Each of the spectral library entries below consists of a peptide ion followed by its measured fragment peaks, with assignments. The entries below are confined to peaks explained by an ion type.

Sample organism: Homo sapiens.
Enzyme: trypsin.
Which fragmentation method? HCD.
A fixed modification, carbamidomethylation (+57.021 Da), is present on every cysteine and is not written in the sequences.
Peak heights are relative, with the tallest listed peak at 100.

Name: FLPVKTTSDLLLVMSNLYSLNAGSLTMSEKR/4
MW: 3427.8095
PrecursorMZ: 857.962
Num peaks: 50
102.055 17 imm. E
104.053 20 imm. M
120.081 100 imm. F
136.076 56 imm. Y
169.134 14 internal PV-CO
173.129 18 internal SL-CO
175.119 18 y1
183.113 11 internal SL-H2O
183.149 15 internal LP-CO
185.165 16 internal LV-CO
187.144 7 internal LT-CO
197.129 13 internal PV
199.181 15 internal LL-CO
200.139 5 internal NL-CO
201.123 15 internal SL
211.144 18 internal LP
213.160 6 internal LV
215.139 24 internal LT
227.176 5 internal LL
228.135 6 internal NL
229.118 11 internal DL
233.165 58 a2
261.160 30 b2
303.214 12 y2
315.167 15 internal SNL
333.123 6 internal MSN
446.208 13 internal MSNL
519.291 6 y4
608.355 21 b11²⁺
697.362 17 y13²⁺
751.375 17 y6
778.890 41 y14²⁺
835.435 13 y15²⁺
892.454 6 y16²⁺
927.465 6 y17-NH3²⁺
935.970 28 y17²⁺
951.492 7 y8
989.535 11 b9
992.497 12 y18-H2O²⁺
1001.487 29 y18²⁺
1008.517 32 y9
1051.033 22 y19²⁺
1079.557 25 y10
1102.615 33 b10
1107.566 6 y20²⁺
1108.066 16 y20²⁺ iso1
1193.588 27 y11
1215.707 21 b11
1393.710 20 y13
1556.755 7 y14
Certainty: confident, 99%

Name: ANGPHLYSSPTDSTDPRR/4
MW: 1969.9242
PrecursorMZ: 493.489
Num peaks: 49
110.072 22 imm. H
112.087 3 imm. R-NH3
136.076 14 imm. Y
158.093 7 a2
169.061 11 b2-NH3
171.113 4 internal PT-CO
175.119 25 y1
186.088 8 b2
199.108 3 internal PT
206.127 5 y3-NH3²⁺
214.640 100 y3²⁺
235.119 6 internal PH
251.150 4 internal HL
254.161 7 internal PR
292.140 8 internal GPH
296.124 3 internal PTD-H2O
314.134 5 internal PTD
366.194 14 y6²⁺
401.167 3 internal SPTD
405.227 4 internal GPHL
411.247 6 y3-NH3
414.217 3 internal HLY
423.708 7 y7²⁺
428.273 37 y3
460.195 3 b5-NH3
474.230 9 y8²⁺
477.222 3 b5
522.758 28 y9²⁺
544.598 3 y14³⁺
557.269 2 y10-H2O²⁺
562.310 2 a6
566.273 7 y10²⁺
573.278 6 b6-NH3
590.306 5 b6
595.957 4 y16³⁺
609.790 10 y11²⁺
617.243 22 internal PTDSTD
633.971 5 y17³⁺
691.322 13 y12²⁺
731.381 5 y6
736.341 4 b7-NH3
747.864 10 y13²⁺
753.369 5 b7
816.393 3 y14²⁺
822.391 5 b8-H2O
823.377 3 b8-NH3
840.402 4 b8
909.424 6 b9-H2O
927.434 5 b9
Certainty: confident, 99%

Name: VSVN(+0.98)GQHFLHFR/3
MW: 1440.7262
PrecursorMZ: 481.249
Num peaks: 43
110.072 35 imm. H
120.081 11 imm. F
145.061 3 internal N(+0.98)G-CO
158.092 6 y1-NH3
159.113 91 a2
169.097 9 b2-H2O
173.056 6 internal N(+0.98)G
175.119 46 y1
186.088 5 internal GQ
187.108 41 b2
251.150 6 internal LH
257.139 9 internal HF-CO
268.165 5 b3-H2O
285.135 15 internal HF
301.115 10 internal N(+0.98)GQ
305.165 6 y2-NH3
322.188 43 y2
323.146 10 internal GQH
398.220 8 internal HFL
428.733 41 y6²⁺
438.173 12 internal N(+0.98)GQH
442.221 9 y3-NH3
459.247 60 y3
470.216 4 internal GQHF
484.253 13 y7-NH3²⁺
512.760 9 y8-NH3²⁺
521.273 48 y8²⁺
555.307 5 y4-NH3
570.276 28 y9-NH3²⁺
572.331 78 y4
578.786 62 y9²⁺
628.322 9 y10²⁺
628.822 11 y10²⁺ iso1
662.834 4 y11-H2O²⁺
663.330 5 y11-NH3²⁺
671.836 11 y11²⁺
702.376 6 y5-NH3
719.399 100 y5
839.432 4 y6-NH3
856.459 47 y6
984.510 4 y7
1041.543 7 y8
1156.565 15 y9
Certainty: confident, 99%